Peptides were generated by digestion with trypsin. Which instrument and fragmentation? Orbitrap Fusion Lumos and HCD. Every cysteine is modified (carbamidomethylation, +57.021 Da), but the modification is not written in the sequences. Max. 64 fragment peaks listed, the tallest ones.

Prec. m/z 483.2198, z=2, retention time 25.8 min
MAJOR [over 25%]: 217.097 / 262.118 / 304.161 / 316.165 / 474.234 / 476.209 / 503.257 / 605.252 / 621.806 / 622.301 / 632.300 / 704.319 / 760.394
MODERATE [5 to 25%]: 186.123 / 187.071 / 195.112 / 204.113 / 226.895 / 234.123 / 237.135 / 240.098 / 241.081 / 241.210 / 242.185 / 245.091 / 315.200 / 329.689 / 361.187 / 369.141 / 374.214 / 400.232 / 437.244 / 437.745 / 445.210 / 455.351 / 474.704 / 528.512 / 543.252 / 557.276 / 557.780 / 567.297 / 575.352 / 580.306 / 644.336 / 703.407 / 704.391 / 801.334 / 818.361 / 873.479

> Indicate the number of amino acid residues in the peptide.
8 amino acid residues.

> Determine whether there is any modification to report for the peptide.
No, there is none to report.

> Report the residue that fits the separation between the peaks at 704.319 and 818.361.
The step is 114.042; asparagine (N) has residue mass 114.043 and matches it.

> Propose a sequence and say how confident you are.
* FNVEGDER: 0.99

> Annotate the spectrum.
int EG (187.071); a(2) (234.123); b(2)-NH3 (245.091); b(2) (262.118); y(2) (304.161); b(3) (361.187); p-NH3^2 (474.704); y(4) (476.209); y(5) (605.252); y(6) (704.319); y(7)-NH3 (801.334); y(7) (818.361)

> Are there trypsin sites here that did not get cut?
No missed sites.

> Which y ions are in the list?
y2, y4, y5, y6 and y7.

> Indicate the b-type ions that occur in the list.
b2 and b3.